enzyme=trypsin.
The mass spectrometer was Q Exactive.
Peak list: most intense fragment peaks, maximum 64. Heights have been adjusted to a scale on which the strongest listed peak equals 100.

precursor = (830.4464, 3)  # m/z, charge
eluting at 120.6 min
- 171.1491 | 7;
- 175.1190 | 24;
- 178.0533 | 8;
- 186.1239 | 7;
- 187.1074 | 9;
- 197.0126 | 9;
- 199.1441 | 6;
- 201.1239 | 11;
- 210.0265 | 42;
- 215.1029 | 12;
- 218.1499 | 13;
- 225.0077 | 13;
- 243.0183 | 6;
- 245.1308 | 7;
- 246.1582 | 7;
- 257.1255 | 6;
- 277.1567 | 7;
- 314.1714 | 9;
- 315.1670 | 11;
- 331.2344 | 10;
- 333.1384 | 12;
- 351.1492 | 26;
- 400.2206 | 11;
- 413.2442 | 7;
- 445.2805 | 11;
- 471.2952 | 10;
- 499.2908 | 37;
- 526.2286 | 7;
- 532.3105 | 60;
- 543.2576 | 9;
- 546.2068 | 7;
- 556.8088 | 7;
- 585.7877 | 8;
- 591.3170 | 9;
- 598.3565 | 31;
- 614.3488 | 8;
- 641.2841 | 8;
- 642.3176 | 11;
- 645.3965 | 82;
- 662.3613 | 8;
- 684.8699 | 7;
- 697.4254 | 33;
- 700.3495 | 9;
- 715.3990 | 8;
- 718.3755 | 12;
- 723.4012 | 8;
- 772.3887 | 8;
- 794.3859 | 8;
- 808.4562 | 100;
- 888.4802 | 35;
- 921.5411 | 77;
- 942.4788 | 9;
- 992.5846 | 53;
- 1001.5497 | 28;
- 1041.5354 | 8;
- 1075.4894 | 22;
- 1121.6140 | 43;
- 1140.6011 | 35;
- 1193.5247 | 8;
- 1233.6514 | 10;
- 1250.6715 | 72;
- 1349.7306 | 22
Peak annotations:
y7 808.4562
y6 645.3965
y8 921.5411
y11 1250.6715
y5 532.3105
y9 992.5846
y10 1121.6140
b5 499.2908
b13 1140.6011
b7 697.4254
b6 598.3565
y12 1349.7306
y2 218.1499
b4 400.2206
y2-NH3 201.1239
internal LSN 315.1670
y4 445.2805
y3 331.2344
y11-NH3 1233.6514
a5 471.2952
internal DVV 314.1714
internal VV-CO 171.1491
internal LY 277.1567
b2 186.1239
internal VV 199.1441
Leading candidate: GKDVVVVGGGNSAVEEALYLSNLAK
Estimated probability: 99%
Calculated monoisotopic mass: 2488.3173 Da
Bonds covered: 16 of 24
Measured neutral mass: 2488.317 Da
Order taken from the database: G1-K2, D3-V4, G8-A13, A24-K25
Likely also present: DVEDSIIGITENVAGK (2+, m/z 830.42): b2 215.1029, b5 546.2068, y7 718.3755, y9 888.4802, b9 942.4788